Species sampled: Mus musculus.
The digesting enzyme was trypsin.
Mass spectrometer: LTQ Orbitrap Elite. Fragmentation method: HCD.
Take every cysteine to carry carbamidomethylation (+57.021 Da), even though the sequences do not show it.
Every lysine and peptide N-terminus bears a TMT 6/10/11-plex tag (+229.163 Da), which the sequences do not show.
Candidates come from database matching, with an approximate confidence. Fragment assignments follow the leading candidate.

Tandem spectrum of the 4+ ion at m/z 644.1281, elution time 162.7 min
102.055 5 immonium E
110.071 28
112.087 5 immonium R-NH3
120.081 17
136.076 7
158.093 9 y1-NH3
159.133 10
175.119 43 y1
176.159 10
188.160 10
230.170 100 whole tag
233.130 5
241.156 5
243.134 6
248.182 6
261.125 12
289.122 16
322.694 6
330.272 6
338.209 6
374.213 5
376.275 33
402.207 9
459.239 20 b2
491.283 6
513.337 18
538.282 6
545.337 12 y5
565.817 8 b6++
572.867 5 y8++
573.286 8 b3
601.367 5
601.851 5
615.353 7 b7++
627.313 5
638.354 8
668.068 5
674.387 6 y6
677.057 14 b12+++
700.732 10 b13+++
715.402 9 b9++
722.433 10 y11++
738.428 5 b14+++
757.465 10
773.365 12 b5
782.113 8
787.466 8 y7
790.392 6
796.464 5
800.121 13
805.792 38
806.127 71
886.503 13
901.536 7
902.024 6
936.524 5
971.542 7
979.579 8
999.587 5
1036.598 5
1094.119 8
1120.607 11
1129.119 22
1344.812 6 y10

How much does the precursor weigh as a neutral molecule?
Neutral mass: 2572.483 Da; formula: (m/z − 1.00728) × 4.

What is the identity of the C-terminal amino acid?
R, arginine.

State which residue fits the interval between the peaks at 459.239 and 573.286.
The step is 114.047; asparagine (N) has residue mass 114.043 and matches it.

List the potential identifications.
NDNAEKVAEKLEALSVR
Reliability: almost certain, 99%
Other contenders: none close

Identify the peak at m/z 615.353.
You are looking at b7++ at m/z 615.353, which corresponds to the first 7 residues (NDNAEKV), charge 2+.

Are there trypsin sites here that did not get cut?
2; cleavage was missed after K6 and K10.